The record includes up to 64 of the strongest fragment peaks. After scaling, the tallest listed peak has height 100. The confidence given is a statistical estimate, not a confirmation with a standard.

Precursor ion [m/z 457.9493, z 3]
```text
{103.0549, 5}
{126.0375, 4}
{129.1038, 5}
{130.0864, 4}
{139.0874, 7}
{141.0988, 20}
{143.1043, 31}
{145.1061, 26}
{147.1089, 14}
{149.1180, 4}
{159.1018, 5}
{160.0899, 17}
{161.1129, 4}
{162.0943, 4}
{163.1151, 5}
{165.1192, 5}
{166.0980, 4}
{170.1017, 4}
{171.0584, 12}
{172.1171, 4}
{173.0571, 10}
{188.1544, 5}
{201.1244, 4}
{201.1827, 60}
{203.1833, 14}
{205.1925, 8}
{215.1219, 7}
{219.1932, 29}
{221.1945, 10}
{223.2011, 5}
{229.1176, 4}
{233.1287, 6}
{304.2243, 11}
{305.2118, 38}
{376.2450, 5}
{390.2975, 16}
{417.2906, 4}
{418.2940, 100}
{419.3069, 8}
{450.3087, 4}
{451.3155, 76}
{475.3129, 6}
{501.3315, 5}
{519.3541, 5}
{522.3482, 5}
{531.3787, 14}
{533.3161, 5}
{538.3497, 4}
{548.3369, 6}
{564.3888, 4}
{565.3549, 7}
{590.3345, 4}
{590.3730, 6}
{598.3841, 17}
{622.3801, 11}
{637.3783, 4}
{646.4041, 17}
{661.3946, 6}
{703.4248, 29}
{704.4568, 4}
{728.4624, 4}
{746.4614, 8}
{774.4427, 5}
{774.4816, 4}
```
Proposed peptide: [iTRAQ8plex]-LLDGAFK[iTRAQ8plex], probability 98%
Modified residues: an iTRAQ 8-plex tag on the N-terminus and an iTRAQ 8-plex tag on K7 | Theoretical neutral mass: 1370.8383 Da | Mass error: -8.9 ppm | Matched intensity: 39% | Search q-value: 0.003 | Protein: CLIP-associating protein 1 (Clasp1, Q80TV8) | Species: Mus musculus | Observed mass: 1370.826 Da
Labelled peaks:
305.2118	cleaved tag
390.2975	a1
418.2940	b1
451.3155	y1
531.3787	b2
598.3841	y2
646.4041	b3
703.4248	b4

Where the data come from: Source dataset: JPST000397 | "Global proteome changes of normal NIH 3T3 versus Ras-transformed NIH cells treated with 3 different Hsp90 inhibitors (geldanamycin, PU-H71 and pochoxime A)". The specimen is from Mus musculus. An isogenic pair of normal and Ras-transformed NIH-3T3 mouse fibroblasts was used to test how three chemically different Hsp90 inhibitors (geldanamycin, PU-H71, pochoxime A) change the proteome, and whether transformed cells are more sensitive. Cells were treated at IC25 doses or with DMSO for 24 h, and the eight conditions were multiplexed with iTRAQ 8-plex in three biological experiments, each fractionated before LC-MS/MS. The sample: material: cultured fibroblast cells; time: 24 h treatment; medium: DMEM with 10% fetal bovine serum; mixed in run: normal NIH-3T3 and Ras-transformed NIH-3T3 cells treated with vehicle (DMSO), geldanamycin, PU-H71 or pochoxime A. Proteins were subjected to digestion with trypsin. These spectra were measured on TripleTOF 5600.